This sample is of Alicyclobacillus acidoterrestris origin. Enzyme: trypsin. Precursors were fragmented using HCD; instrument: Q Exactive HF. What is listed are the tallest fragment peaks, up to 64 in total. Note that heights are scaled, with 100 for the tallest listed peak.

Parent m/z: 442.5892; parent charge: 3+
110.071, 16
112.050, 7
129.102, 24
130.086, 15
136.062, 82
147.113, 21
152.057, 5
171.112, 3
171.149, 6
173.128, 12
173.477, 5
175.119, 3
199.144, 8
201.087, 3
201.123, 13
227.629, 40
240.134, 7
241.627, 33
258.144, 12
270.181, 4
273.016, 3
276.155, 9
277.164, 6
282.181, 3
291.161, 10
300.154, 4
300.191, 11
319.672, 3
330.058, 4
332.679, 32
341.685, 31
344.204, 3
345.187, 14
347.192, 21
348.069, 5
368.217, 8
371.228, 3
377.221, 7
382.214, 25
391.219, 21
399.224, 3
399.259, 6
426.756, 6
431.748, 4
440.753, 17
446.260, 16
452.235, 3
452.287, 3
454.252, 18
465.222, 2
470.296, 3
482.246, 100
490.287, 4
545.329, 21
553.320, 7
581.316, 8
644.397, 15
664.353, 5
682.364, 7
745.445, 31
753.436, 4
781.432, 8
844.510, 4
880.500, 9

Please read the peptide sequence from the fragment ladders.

The precursor at m/z 442.5892 with charge 3+ has a neutral mass of 1324.746 Da.

y-ion ladder, read starting at the C-terminus, from H2O plus a proton (19.018):
y1 147.113: +128.095 = K
y2 276.155: +129.042 = E
y3 347.192: +71.037 = A
y4 446.260: +99.068 = V
y5 545.329: +99.069 = V
y6 644.397: +99.068 = V
y7 745.445: +101.048 = T
y8 844.510: +99.065 = V
Delta (MH+ - last y): 481.24 = residues left unassigned

The b series is read from the N-terminus and starts from a proton (1.007):
b ion 345.187: +344.180 = residues left unassigned
b ion 482.246: +137.059 = H
b ion 581.316: +99.070 = V
b ion 682.364: +101.048 = T
b ion 781.432: +99.068 = V
b ion 880.500: +99.068 = V

Together the steps give <344.180>HVTVVVAEK, with each open stretch written as its mass.

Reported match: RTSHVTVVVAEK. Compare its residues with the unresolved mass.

344.180 = RTS (calculated 344.181)
The peptide's calculated mass is 1324.746 Da.

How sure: secure, 99%
Assigned peaks: 110.071 -> imm. H | 129.102 -> y(1)-H2O | 130.086 -> y(1)-NH3 | 147.113 -> y(1) | 171.112 -> int(VA) | 171.149 -> int(VV-CO) | 173.128 -> int(VT-CO) | 199.144 -> int(VV) | 201.087 -> int(AE) | 201.123 -> int(VT) | 241.627 -> b(4)++ | 258.144 -> y(2)-H2O | 270.181 -> int(VVA) | 276.155 -> y(2) | 282.181 -> int(VTV-H2O) | 291.161 -> b(5)++ | 300.154 -> int(VAE) | 300.191 -> int(VTV) | 332.679 -> b(6)-H2O++ | 341.685 -> b(6)++ | 345.187 -> b(3) | 347.192 -> y(3) | 382.214 -> b(7)-H2O++ | 391.219 -> b(7)++ | 399.224 -> int(VVAE) | 399.259 -> int(VTVV) | 431.748 -> b(8)-H2O++ | 440.753 -> b(8)++ | 446.260 -> y(4) | 454.252 -> a(4) | 465.222 -> b(4)-NH3 | 482.246 -> b(4) | 490.287 -> b(9)++ | 545.329 -> y(5) | 553.320 -> a(5) | 581.316 -> b(5) | 644.397 -> y(6) | 664.353 -> b(6)-H2O | 682.364 -> b(6) | 745.445 -> y(7) | 753.436 -> a(7) | 781.432 -> b(7) | 844.510 -> y(8) | 880.500 -> b(8)